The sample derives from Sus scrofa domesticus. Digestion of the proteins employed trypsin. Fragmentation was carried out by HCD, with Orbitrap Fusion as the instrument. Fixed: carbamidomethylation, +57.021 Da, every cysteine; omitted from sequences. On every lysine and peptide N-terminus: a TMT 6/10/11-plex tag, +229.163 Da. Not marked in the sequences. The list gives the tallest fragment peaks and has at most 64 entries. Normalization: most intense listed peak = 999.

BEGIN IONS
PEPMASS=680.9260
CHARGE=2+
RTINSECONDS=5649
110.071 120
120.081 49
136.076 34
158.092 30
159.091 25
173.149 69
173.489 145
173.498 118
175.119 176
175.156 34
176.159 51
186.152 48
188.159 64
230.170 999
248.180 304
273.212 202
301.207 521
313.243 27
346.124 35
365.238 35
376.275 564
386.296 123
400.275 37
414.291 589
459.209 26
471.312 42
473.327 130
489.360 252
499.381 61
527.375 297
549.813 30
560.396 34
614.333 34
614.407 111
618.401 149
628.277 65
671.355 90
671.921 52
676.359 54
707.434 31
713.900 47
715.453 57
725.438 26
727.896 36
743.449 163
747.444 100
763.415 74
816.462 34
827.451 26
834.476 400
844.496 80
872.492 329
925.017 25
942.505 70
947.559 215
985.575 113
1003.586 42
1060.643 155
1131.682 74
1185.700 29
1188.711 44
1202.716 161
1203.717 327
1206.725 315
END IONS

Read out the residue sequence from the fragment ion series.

The precursor ion (m/z 680.9260, charge 2+) has a neutral mass of 1359.837 Da.

y series, read from the C-terminus, beginning at water plus a proton (19.018):
y1 376.275: +357.257 = K(+229.16)
y2 489.360: +113.085 = L/I
y3 618.401: +129.041 = E
y4 747.444: +129.043 = E
y5 834.476: +87.032 = S
y6 947.559: +113.083 = L/I
y7 1060.643: +113.084 = L/I
Remainder from the last y ion to MH+: 300.20 = A with the terminal +229.16

Take a proton (1.007) as the start and read the b series from the N-terminus:
b1 301.207: +300.200 = A with the terminal +229.16
b2 414.291: +113.084 = L/I
b3 527.375: +113.084 = L/I
b4 614.407: +87.032 = S
b5 743.449: +129.042 = E
b6 872.492: +129.043 = E
b7 985.575: +113.083 = L/I
Subtract the last b ion from the whole peptide (MH+, less water): 357.26 = K(+229.16)

Spectrum assigned to ALISEEIK (calc. 1359.838 Da). The masses do not tell L from I, so that choice is not read from the ladders.

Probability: 99%
Annotated peaks: 230.170 -> intact tag, 273.212 -> a1, 301.207 -> b1, 346.124 -> int. SEE, 376.275 -> y1, 386.296 -> a2, 414.291 -> b2, 459.209 -> int. ISEE, 489.360 -> y2, 499.381 -> a3, 527.375 -> b3, 614.407 -> b4, 618.401 -> y3, 671.921 -> precursor-H2O^2+, 715.453 -> a5, 725.438 -> b5-H2O, 743.449 -> b5, 747.444 -> y4, 816.462 -> y5-H2O, 834.476 -> y5, 844.496 -> a6, 872.492 -> b6, 947.559 -> y6, 985.575 -> b7, 1060.643 -> y7